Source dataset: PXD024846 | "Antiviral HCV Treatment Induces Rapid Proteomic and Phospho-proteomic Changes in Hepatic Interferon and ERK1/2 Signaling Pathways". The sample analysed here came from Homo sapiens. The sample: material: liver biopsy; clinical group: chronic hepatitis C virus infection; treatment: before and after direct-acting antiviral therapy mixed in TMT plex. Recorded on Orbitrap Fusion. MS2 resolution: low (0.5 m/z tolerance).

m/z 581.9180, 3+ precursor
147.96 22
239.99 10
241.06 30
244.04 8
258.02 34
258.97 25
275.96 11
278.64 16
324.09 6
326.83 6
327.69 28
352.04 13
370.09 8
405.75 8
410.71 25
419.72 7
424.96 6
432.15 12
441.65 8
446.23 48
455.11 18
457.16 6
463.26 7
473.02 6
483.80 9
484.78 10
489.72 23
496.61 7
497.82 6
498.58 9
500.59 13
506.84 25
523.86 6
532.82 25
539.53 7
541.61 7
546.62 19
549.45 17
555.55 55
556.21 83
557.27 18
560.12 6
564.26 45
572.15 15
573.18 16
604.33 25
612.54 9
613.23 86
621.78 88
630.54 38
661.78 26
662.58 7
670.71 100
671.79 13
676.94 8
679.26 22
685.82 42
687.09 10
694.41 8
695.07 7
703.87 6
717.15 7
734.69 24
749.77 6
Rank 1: [TMT6plex]-SRT[Phospho]PSASNDDQQE 65%; or [TMT6plex]-S[Phospho]RTPSASNDDQQE 25%
Positional isomers that this scan does not fully resolve.
From protein: Small glutamine-rich tetratricopeptide repeat-containing protein alpha (SGTA, O43765); Residues: 301-313; Observed mass: 1742.732 Da
Assigned peaks (top candidate):
147.96 y1
275.96 y2
278.64 b3-H3PO4^2
327.69 b3^2 or b4-H3PO4^2
419.72 b5^2
446.23 b6-H2O^2
455.11 b6^2 or b2-H2O
506.84 b8-H3PO4^2
549.45 prec-H3PO4^3
555.55 b8^2
564.26 b9-H3PO4^2
604.33 b9-H2O^2
613.23 b9^2
621.78 b10-H3PO4^2
670.71 b10^2
685.82 b11-H3PO4^2
734.69 b11^2
749.77 b12-H3PO4^2